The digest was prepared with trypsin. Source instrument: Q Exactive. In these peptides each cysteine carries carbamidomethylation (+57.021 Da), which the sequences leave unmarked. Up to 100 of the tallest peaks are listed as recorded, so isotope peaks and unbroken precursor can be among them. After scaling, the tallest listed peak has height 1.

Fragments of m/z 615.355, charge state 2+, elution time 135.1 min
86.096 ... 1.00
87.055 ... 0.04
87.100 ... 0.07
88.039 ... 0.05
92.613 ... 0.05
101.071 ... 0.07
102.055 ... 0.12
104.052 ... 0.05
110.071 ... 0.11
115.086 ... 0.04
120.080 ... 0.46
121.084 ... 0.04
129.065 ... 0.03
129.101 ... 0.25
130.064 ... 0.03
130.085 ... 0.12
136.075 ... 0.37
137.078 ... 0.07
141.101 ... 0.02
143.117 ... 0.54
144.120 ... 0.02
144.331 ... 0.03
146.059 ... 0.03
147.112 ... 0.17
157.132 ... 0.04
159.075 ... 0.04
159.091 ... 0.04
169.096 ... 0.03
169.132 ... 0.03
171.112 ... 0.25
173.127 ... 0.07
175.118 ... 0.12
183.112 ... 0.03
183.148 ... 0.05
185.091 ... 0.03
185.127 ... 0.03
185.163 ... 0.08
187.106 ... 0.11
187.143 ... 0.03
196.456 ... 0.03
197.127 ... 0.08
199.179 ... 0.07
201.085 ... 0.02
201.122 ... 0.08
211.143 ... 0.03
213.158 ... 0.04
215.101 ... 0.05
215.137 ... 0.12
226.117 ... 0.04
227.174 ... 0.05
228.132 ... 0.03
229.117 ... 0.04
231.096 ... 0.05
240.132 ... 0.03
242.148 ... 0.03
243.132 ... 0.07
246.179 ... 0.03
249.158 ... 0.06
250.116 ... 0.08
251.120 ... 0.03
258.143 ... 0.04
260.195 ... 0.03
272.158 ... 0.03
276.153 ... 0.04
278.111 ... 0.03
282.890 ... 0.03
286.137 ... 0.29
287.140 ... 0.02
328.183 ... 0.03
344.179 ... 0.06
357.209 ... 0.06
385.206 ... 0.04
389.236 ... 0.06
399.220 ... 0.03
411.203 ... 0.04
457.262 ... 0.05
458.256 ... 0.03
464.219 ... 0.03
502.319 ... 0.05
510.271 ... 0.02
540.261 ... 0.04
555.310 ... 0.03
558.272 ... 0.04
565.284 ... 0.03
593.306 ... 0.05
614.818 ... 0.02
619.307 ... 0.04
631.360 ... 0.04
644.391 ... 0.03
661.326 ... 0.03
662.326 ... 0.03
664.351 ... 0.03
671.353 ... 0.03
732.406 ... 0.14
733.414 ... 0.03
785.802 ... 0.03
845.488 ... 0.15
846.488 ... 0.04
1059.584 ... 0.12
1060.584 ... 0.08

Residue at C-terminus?
Lysine (K).

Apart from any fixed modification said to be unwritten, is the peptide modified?
None.

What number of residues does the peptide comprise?
Length: 11 residues.

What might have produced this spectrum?
AVDVITELLEK [99%]

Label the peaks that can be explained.
86.096 [imm(L/I)]; 143.117 [a2]; 286.137 [b3]; 171.112 [b2]; 129.101 [y1-H2O]; 147.112 [y1]; 845.488 [y7]; 732.406 [y6]; 1059.584 [y9]; 102.055 [imm(E)]; 130.085 [y1-NH3]; 1060.584 [y9 isotope]; 87.100 [imm(L/I) isotope]; 357.209 [a4]; 344.179 [internal-ITE]; 389.236 [y3]; 88.039 [imm(D)]; 457.262 [internal-ITEL]; 502.319 [y4]; 385.206 [b4]; 258.143 [a3]; 276.153 [y2]; 846.488 [y7 isotope]; 631.360 [y5]; 328.183 [internal-DVI]; 733.414 [y6 isotope]; 287.140 [b3 isotope]; 144.120 [a2 isotope]

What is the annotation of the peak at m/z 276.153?
It is y2 at m/z 276.153: the last 2 residues (EK), charge 1+.

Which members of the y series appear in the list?
y1, y2, y3, y4, y5, y6, y7 and y9.

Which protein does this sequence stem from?
Secernin 3 (SCRN3, A0A671YHA2), residues 125 to 135.

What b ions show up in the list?
b2, b3 and b4.